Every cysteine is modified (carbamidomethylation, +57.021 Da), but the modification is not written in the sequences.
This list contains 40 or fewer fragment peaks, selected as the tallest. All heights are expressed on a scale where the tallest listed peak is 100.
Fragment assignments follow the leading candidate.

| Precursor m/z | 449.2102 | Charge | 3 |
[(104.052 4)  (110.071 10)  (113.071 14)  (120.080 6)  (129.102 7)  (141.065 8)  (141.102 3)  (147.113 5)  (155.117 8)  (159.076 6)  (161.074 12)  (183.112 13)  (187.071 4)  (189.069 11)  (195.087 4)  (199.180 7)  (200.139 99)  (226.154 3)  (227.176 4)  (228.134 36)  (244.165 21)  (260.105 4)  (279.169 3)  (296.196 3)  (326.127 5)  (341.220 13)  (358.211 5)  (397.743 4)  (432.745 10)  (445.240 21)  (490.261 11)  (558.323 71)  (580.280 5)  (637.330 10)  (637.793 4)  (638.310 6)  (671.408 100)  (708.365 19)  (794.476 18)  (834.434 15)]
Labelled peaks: 147.113 = y1 +K | 834.434 = y7 | 580.280 = y10^2 +MGH | 637.793 = y11^2 +D | 187.071 = b2 +AD | 129.102 = y1-H2O | 159.076 = a2 | 104.052 = Imm-M | 110.071 = Imm-H | 120.080 = Imm-F
Plausible peptides:
1. ADMGHPESFNLK (0.90)
Mass error: -3.3 ppm; Backbone bonds with an ion: 4 of 11; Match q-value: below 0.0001; Observed mass: 1344.609 Da
Probable co-eluting peptide: GMAFSEVR [z=2] - 189.069 = b2 | 260.105 = b3 | 490.261 = y4 | 637.330 = y5 | 708.365 = y6

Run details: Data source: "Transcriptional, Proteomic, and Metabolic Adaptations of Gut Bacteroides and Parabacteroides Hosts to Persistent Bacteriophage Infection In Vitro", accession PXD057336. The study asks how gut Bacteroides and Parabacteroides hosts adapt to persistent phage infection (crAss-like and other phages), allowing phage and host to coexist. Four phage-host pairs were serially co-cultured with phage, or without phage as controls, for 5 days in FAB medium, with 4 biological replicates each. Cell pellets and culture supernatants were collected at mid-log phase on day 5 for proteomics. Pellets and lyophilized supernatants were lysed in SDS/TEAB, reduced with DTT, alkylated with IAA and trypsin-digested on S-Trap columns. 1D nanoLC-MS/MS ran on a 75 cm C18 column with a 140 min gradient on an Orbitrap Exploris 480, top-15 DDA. Digestion was done with trypsin. Spectra were acquired by HCD fragmentation; the instrument was Orbitrap Exploris 480.